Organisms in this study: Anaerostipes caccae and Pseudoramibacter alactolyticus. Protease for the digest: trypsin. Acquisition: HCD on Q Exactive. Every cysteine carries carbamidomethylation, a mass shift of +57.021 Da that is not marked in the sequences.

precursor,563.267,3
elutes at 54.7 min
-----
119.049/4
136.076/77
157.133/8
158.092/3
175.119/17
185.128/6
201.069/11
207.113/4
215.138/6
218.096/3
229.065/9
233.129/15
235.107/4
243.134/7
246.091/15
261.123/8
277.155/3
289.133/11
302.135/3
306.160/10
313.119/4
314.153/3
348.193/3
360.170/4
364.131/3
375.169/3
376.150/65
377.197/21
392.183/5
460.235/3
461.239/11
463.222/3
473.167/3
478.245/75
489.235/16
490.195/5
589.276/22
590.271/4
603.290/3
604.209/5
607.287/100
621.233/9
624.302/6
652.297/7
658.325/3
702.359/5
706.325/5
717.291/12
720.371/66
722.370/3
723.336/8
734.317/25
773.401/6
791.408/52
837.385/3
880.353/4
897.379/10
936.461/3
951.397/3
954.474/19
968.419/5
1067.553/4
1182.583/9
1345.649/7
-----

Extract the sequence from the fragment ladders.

The precursor sits at m/z 563.267 with charge 3+, so the neutral mass is 1686.779 Da.

y-ion ladder, read starting at the C-terminus, from H2O plus a proton (19.018):
y1 175.119: +156.101 = R
y2 306.160: +131.041 = M
y3 377.197: +71.037 = A
y4 478.245: +101.048 = T
y5 607.287: +129.042 = E
y6 720.371: +113.084 = L/I
y7 791.408: +71.037 = A
y8 954.474: +163.066 = Y
y9 1067.553: +113.079 = L/I
y10 1182.583: +115.030 = D
y11 1345.649: +163.066 = Y
Whole peptide (MH+) minus the last y ion: 342.14 = a gap (residues unknown)

b ions read from the N-terminal end; the starting point is a proton (1.007):
b2 246.091: +245.084 = a gap, perhaps M + N
b 621.233: +375.142 = a gap (residues unknown)
b 734.317: +113.084 = L/I
b 897.379: +163.062 = Y
b 968.419: +71.040 = A

From b 246.091, y 1345.649 and the neutral mass: 97.05 = P

Sequence with mass gaps: {245.084}PYDLYALETAMR. Each L may be isoleucine.

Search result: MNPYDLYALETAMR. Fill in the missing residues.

Gap 245.084 -> MN (245.083)
The peptide's calculated mass is 1686.775 Da.

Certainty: confident
Marked peaks: 136.076 immonium Y, 157.133 int AL-CO, 158.092 y(1)-NH3, 175.119 y(1), 185.128 int AL, 207.113 int YA-CO, 215.138 int LE-CO, 218.096 a(2), 229.065 b(2)-NH3, 233.129 int PY-CO, 235.107 int YA, 243.134 int LE, 246.091 b(2), 261.123 int PY, 277.155 int LY, 289.133 y(2)-NH3, 302.135 int ETA, 306.160 y(2), 348.193 int LYA, 360.170 y(3)-NH3, 375.169 int NPY, 376.150 int PYD, 377.197 y(3), 392.183 int YDL, 460.235 y(4)-H2O, 463.222 int DLYA, 478.245 y(4), 489.235 int PYDL, 490.195 int NPYD, 589.276 y(5)-H2O, 604.209 b(5)-NH3, 607.287 y(5), 621.233 b(5), 652.297 int PYDLY, 702.359 y(6)-H2O, 706.325 a(6), 717.291 b(6)-NH3, 720.371 y(6), 723.336 int PYDLYA, 734.317 b(6), 773.401 y(7)-H2O, 791.408 y(7), 880.353 b(7)-NH3, 897.379 b(7), 936.461 y(8)-H2O, 951.397 b(8)-NH3, 954.474 y(8), 968.419 b(8), 1067.553 y(9), 1182.583 y(10), 1345.649 y(11)